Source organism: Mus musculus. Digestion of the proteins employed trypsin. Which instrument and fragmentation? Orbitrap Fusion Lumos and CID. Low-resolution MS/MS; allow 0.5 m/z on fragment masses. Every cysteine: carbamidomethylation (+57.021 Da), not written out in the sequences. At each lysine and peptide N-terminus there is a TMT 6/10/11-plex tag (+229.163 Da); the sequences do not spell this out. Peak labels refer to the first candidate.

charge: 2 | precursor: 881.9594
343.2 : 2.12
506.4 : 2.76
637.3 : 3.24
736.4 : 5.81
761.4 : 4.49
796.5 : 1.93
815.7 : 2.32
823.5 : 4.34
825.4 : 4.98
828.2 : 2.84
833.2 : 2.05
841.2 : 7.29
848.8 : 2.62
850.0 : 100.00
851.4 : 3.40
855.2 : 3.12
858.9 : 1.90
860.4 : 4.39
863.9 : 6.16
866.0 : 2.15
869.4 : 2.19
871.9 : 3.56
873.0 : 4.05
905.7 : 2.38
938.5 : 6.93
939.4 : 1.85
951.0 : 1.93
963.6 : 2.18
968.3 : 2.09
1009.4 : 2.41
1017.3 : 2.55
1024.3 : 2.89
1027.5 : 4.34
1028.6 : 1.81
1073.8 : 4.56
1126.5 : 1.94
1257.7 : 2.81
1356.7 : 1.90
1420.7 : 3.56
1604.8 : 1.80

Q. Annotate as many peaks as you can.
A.
825.4 y6
1027.5 y8
1126.5 y9
1257.7 y10
1420.7 y11
343.2 b1
506.4 b2
637.3 b3
823.5 b5
938.5 b6
873.0 p-18^2
939.4 b6 iso1
1028.6 y8 iso1

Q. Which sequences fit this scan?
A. LYMVSDASGSM[+15.9949]K (0.99)